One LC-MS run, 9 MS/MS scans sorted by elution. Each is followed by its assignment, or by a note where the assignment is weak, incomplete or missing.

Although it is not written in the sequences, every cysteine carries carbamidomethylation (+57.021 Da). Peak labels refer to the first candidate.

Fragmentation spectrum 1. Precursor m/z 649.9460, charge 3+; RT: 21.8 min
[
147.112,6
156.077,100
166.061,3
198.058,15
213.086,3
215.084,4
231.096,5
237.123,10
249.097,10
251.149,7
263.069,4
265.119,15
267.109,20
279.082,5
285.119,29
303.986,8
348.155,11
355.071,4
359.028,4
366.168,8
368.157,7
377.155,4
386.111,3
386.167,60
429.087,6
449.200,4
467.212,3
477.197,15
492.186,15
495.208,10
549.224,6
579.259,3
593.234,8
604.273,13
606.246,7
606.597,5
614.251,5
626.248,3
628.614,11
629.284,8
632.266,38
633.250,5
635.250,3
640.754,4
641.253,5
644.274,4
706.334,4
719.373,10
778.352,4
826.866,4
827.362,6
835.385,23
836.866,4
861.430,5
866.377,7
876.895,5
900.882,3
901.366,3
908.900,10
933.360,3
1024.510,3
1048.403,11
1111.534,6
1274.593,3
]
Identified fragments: {"147.11": "y1", "215.08": "b2-CH4SO", "279.08": "b2", "628.61": "p-CH4SO^3", "629.28": "y10-NH3^2", "644.27": "p-NH3^3", "706.33": "y11^2", "778.35": "y13^2", "826.87": "y14-NH3^2", "827.36": "y14-NH3^2 iso1", "835.39": "y14^2", "861.43": "y7", "876.90": "y15-CH4SO^2", "901.37": "b15^2", "908.90": "y15^2", "1024.51": "y8", "1111.53": "y9", "1274.59": "y10"}
Candidates, best first:
- MM(ox)NGSHYSYSENRVEK	0.70
- M(ox)MNGSHYSYSENRVEK	0.20
Protein's organism: Bos taurus

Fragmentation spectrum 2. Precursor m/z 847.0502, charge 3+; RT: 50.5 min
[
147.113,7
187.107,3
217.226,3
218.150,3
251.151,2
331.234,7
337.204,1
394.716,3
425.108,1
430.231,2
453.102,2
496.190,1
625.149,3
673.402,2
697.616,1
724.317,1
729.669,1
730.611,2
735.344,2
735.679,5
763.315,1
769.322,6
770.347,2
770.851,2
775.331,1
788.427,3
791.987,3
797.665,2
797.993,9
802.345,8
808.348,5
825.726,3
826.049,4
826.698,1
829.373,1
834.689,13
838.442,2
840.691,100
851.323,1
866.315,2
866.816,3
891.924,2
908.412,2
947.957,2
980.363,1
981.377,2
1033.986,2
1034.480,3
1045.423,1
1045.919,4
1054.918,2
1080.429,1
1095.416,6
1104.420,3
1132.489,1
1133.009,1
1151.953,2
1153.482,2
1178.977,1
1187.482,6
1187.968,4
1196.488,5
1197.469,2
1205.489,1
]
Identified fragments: {"147.11": "y1", "724.32": "b6", "908.41": "b8", "1132.49": "y19^2"}
Candidates, best first:
- FQSSHHPSDM(ox)TSLDQYVERMK	0.35
- FQSSHHPSDMTSLDQYVERM(ox)K	0.20
- another sequence or form	0.45

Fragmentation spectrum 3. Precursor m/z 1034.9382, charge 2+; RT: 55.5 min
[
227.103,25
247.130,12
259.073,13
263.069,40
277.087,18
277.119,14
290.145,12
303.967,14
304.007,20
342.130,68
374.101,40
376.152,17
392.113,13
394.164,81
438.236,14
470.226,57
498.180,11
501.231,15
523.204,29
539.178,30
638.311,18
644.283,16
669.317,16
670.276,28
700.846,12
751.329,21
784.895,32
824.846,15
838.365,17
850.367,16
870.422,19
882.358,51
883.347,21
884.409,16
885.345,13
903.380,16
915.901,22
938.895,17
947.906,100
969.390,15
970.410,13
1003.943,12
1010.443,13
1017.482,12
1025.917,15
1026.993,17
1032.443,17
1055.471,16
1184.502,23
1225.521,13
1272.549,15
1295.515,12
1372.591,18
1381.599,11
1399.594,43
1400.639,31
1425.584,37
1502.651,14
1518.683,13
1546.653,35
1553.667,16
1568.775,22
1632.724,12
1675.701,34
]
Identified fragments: {"247.13": "y2", "342.13": "int(PED)", "374.10": "int(EM(ox)D-H2O)", "376.15": "y3-H2O", "392.11": "int(EM(ox)D)", "394.16": "y3", "470.23": "int(PEDK)", "498.18": "b5-H2O", "523.20": "y4", "539.18": "int(FEM(ox)D)", "638.31": "int(PEDKPA)", "644.28": "b6", "670.28": "y5", "838.37": "b16^2", "903.38": "b17-NH3^2", "915.90": "y17-CH4SO^2", "938.90": "y17-H2O^2", "947.91": "y17^2", "969.39": "b18^2", "1025.92": "p-H2O^2", "1055.47": "b11", "1184.50": "b12", "1381.60": "b14-H2O", "1399.59": "b14", "1425.58": "y13", "1546.65": "b15", "1553.67": "y14", "1675.70": "b16"}
Candidates, best first:
- SSPEDKPAGGEESQFEM(ox)DI	0.99
Formula: C85H129N21O37S; Calculated mass: 2067.8579 Da; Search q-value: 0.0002; Protein's organism: Bos taurus; Order taken from the database: P3-D5, P7-E11, S13-Q14

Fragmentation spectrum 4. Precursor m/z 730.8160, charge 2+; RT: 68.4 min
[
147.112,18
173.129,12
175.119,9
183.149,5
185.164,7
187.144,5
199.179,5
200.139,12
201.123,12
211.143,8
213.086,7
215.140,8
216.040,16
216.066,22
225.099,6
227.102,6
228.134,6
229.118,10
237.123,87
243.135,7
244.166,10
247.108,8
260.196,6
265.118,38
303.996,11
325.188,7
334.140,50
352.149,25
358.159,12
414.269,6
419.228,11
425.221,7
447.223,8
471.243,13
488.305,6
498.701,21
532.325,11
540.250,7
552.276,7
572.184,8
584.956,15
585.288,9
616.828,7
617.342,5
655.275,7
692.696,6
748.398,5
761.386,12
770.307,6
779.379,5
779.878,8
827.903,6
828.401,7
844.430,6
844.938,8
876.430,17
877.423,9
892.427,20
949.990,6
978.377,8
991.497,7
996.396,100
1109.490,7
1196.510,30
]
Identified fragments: {"147.11": "y1", "173.13": "int(SL-CO)", "183.15": "int(LP-CO)", "201.12": "int(SL)", "211.14": "int(LP)", "227.10": "int(PE)", "237.12": "a2", "247.11": "b2-H2O", "265.12": "b2", "334.14": "b3-H2O", "352.15": "b3", "425.22": "y3", "447.22": "b4-H2O", "498.70": "y8^2", "540.25": "y4", "572.18": "int(PEDDD)", "655.28": "y5", "770.31": "y6", "978.38": "y8-H2O", "996.40": "y8", "1109.49": "y9", "1196.51": "y10"}
Candidates, best first:
- TYSLPEDDDFMK	0.99
Formula: C64H93N13O24S; Calculated mass: 1459.6177 Da; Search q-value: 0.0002; Protein's organism: Bos taurus; Order taken from the database: T1-Y2, P5-E6, F10-M11

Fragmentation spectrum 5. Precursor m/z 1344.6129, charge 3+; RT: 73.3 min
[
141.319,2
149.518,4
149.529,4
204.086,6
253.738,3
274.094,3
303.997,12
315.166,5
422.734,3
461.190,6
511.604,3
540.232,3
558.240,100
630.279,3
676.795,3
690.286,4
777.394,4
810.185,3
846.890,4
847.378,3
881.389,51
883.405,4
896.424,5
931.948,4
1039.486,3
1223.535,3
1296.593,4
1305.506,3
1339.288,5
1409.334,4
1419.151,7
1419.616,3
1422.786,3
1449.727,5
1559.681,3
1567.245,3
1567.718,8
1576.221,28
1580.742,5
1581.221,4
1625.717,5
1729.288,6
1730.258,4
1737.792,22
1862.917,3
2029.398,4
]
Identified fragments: {"315.17": "b3", "461.19": "y4", "540.23": "y5-H2O", "558.24": "y5", "777.39": "b7", "846.89": "b14^2", "881.39": "y8", "896.42": "b15^2", "931.95": "b16^2", "1039.49": "b18^2", "1567.25": "b27-H2O^2", "1567.72": "b27-NH3^2", "1576.22": "b27^2", "1625.72": "y14", "1729.29": "b30-NH3^2", "1737.79": "b30^2", "1862.92": "b16"}
Candidates, best first:
- KADPVHECQWVVENVANTDTLDTQREDPPEPPSEE	0.90
Formula: C170H259N47O65S; Calculated mass: 4030.8127 Da; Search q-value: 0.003; Protein's organism: Bos taurus; Order taken from the database: K1-D3, P4-E7, C8-N14, N17-T18, D19-L21, D22-D27, P28-E30, P32-E35

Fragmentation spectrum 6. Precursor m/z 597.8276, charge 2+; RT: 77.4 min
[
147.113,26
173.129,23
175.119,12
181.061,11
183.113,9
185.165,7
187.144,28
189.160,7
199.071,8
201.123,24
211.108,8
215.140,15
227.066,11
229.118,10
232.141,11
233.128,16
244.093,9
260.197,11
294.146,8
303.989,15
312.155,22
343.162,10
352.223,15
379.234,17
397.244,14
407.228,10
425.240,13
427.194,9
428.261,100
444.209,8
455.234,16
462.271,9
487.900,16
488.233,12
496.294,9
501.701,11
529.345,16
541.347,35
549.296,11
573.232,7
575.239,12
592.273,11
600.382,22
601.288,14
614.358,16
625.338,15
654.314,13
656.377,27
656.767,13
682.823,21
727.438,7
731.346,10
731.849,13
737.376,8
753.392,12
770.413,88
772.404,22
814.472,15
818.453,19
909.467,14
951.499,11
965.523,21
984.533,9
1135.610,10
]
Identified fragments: {"175.12": "y1", "183.11": "a2", "211.11": "b2", "232.14": "y2", "294.15": "b3-H2O", "312.16": "b3", "343.16": "int(IND)", "397.24": "a4", "407.23": "b4-H2O", "425.24": "b4", "428.26": "y4", "444.21": "int(TIND)", "541.35": "y5", "654.31": "b6", "656.38": "y6", "753.39": "y7-NH3", "770.41": "y7", "984.53": "y9"}
Candidates, best first:
- (pyro)-QVTINDLPVGR	0.99
Formula: C52H87N15O17; Calculated mass: 1193.6404 Da; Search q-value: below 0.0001; Protein's organism: Bos taurus; Order taken from the database: Q1-V2, P8-V9

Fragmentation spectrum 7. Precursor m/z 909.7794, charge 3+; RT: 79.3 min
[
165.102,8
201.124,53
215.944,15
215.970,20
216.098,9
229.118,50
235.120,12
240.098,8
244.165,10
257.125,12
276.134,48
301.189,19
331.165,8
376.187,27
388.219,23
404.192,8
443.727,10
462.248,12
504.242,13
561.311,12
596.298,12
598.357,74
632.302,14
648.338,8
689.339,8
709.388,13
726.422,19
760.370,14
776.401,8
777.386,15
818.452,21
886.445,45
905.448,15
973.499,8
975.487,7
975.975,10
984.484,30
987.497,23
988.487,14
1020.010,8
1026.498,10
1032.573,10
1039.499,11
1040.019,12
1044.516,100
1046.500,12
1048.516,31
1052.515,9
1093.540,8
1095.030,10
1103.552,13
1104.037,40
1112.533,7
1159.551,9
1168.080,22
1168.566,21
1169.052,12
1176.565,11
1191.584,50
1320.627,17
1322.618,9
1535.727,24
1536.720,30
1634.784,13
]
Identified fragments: {"201.12": "a2", "216.10": "int(SQ)", "229.12": "b2", "235.12": "int(PH)", "244.17": "y2", "257.13": "int(QQ)", "276.13": "int(FQ)", "301.19": "y3", "376.19": "b3", "388.22": "y4", "404.19": "int(FQQ)", "443.73": "y8^2", "504.24": "b4", "596.30": "y11^2", "598.36": "y6", "632.30": "b5", "709.39": "y7-NH3", "726.42": "y7", "760.37": "b7", "886.45": "y8", "975.49": "y18-H2O^2", "975.98": "y18-NH3^2", "984.48": "y18^2", "987.50": "y9", "1020.01": "y19^2", "1026.50": "y10-H2O", "1039.50": "y20-H2O^2", "1040.02": "y20-NH3^2", "1044.52": "y10", "1048.52": "y20^2", "1093.54": "b10", "1103.55": "y21-H2O^2", "1104.04": "y21-NH3^2", "1112.53": "y21^2", "1168.08": "y22-NH3^2", "1176.57": "y22^2", "1191.58": "y11", "1320.63": "y12", "1535.73": "y14", "1536.72": "b14", "1634.78": "y15"}
Candidates, best first:
- DLFQQGAPHVVSQEFGTCQPLSGPK	0.99
Formula: C120H183N33O38S; Calculated mass: 2726.3122 Da; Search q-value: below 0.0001; Protein's organism: Bos taurus; Order taken from the database: D1-L2, P8-V10, S12-Q13, P20-L21, P24-K25

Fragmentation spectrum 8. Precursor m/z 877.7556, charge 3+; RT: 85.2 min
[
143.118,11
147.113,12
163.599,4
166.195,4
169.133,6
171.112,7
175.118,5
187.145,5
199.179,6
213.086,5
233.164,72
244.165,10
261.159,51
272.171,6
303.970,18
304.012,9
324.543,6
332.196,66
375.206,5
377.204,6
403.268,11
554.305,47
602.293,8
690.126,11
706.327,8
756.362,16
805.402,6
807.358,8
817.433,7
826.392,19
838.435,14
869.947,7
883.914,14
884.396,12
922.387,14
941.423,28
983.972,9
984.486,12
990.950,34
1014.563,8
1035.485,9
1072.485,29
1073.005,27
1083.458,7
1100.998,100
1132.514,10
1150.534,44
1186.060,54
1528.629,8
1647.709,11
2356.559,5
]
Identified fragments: {"143.12": "int(AV-CO)", "171.11": "int(AV)", "175.12": "y1", "233.16": "a2", "261.16": "b2", "272.17": "y2", "332.20": "b3", "554.31": "y5", "756.36": "y7", "826.39": "y14^2", "883.91": "y15^2", "941.42": "y16^2", "990.95": "y17^2", "1072.49": "y18^2", "1101.00": "y19^2", "1150.53": "y20^2", "1186.06": "y21^2"}
Candidates, best first:
- FIAVGYVDDTQFTRFDSDAPNPR	0.99
Formula: C118H171N31O38; Calculated mass: 2630.2401 Da; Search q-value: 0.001; Order taken from the database: F1-I2, T10-D16, S17-D18, A19-N21

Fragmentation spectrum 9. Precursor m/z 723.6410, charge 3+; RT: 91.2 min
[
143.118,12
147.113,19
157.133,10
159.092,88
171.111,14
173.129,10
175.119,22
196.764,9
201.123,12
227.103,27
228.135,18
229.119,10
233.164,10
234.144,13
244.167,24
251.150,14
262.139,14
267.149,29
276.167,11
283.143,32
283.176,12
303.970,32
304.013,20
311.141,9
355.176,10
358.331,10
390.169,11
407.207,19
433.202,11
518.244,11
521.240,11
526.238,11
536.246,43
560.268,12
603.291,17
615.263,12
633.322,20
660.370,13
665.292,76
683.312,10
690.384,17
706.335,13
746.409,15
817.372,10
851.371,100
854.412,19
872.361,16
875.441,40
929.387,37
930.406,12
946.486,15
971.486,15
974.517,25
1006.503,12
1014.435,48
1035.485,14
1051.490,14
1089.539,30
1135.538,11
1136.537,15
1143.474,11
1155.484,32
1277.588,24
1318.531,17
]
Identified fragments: {"159.09": "imm(W)", "175.12": "y1", "227.10": "int(PE)", "276.17": "y2", "355.18": "b3", "390.17": "int(PEY)", "407.21": "y3", "518.24": "y4-H2O", "536.25": "y4", "615.26": "b5", "665.29": "y5", "851.37": "y6", "872.36": "b7", "929.39": "b8", "1014.44": "y7", "1143.47": "y8", "1155.48": "b10", "1318.53": "b11"}
Candidates, best first:
- APWMEQEGPEYWEEMTR	0.99
Formula: C96H133N23O31S2; Calculated mass: 2167.8979 Da; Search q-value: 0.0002; Order taken from the database: A1-W3, M4-E5, Q6-E7
Another precursor seems to contribute: VAGMDVELTVEER/2 at m/z 724.36, with b2 171.11, b3 228.14, y3 433.20, y5 633.32, y6 746.41, y7 875.44, y8 974.52, y9 1089.54

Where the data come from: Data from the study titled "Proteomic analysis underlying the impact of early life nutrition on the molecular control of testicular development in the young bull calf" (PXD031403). Species: Bos taurus. Recorded for this sample: material: testes parenchyma. The digestion used trypsin. MS2 spectra: HCD, acquired on Q Exactive.